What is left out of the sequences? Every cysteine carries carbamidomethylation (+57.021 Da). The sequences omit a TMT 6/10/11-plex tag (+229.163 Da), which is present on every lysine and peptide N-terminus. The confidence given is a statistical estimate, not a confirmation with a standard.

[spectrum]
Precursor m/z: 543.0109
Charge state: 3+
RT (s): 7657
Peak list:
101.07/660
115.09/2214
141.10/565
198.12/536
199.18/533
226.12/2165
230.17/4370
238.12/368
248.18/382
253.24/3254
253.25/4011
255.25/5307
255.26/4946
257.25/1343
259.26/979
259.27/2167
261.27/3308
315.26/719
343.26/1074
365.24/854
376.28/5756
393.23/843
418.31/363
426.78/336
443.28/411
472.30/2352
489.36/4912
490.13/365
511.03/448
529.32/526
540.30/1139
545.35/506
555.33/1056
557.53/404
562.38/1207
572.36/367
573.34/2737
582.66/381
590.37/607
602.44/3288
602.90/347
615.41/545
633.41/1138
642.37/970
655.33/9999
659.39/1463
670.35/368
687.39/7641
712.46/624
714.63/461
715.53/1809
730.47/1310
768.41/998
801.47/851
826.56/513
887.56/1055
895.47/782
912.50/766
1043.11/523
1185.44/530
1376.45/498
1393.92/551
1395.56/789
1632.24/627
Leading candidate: LETNPQLIIK (very high)
Modifications: only the fixed ones | Calculated monoisotopic mass: 1626.0122 Da | Bonds covered: 8 of 9 | Taxon: Mytilus galloprovincialis | Order taken from the database: P5-Q6
Peak annotations: 101.07 imm. Q | 230.17 intact tag | 315.26 a1 | 343.26 b1 | 376.28 y1 | 472.30 b2 | 489.36 y2 | 545.35 a3 | 555.33 b3-H2O | 573.34 b3 | 602.44 y3 | 659.39 a4 | 687.39 b4 | 715.53 y4 | 826.56 y5-NH3 | 895.47 b6-NH3 | 912.50 b6
Probably co-isolated: YFDIQPASVK [z=3] - 540.30 b2 | 562.38 y3 | 633.41 y4 | 655.33 b3 | 730.47 y5 | 768.41 b4

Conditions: Biological source: Mytilus galloprovincialis. Protein digestion was performed with trypsin. The mass spectrometer used for acquisition was LTQ Orbitrap Elite.